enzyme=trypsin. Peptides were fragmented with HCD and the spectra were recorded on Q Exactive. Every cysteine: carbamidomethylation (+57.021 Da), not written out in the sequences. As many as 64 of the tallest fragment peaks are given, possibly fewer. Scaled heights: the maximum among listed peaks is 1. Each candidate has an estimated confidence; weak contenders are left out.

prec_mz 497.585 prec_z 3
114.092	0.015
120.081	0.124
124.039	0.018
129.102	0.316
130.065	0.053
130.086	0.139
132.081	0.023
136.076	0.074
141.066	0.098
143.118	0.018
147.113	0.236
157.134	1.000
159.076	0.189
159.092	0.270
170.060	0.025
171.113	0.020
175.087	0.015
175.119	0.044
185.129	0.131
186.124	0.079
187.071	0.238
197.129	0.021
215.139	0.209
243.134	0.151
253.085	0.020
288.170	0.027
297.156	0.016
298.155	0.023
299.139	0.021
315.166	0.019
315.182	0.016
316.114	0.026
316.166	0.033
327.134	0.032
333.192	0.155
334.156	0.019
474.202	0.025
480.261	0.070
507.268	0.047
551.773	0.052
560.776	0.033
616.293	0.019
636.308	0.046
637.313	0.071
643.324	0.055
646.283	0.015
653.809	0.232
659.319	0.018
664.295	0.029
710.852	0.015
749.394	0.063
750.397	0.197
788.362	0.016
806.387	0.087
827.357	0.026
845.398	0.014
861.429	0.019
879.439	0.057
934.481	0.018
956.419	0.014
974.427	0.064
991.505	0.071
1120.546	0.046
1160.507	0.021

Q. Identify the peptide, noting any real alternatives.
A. AIGEEGKYYFWK - firm

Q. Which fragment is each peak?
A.
a2: 157.134
y1-18: 129.102
Imm-W: 159.092
GE internal: 187.071
y1: 147.113
y10^2: 653.809
GE-28 internal: 159.076
y2: 333.192
y1-17: 130.086
b2: 185.129
Imm-F: 120.081
y5: 806.387
GK internal: 186.124
Imm-Y: 136.076
y7: 991.505
y3: 480.261
y4: 643.324
y8-18^2: 551.773
y8: 1120.546
y2-17: 316.166
y8^2: 560.776
YY internal: 327.134
GEE internal: 316.114
YYF internal: 474.202
YY-28 internal: 299.139
IG internal: 171.113
FW internal: 334.156
y9-18^2: 616.293
EGK internal: 315.166
y6: 934.481
IG-28 internal: 143.118
y2-18: 315.182
EGK-18 internal: 297.156

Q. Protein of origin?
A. Enolase (eno, L7VLP4, Thermoclostridium stercorarium), residues 256 to 267.

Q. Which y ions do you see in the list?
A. y1, y2, y3, y4, y5, y6, y7, y8 and y10.

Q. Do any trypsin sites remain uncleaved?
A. The peptide has 1, after K7.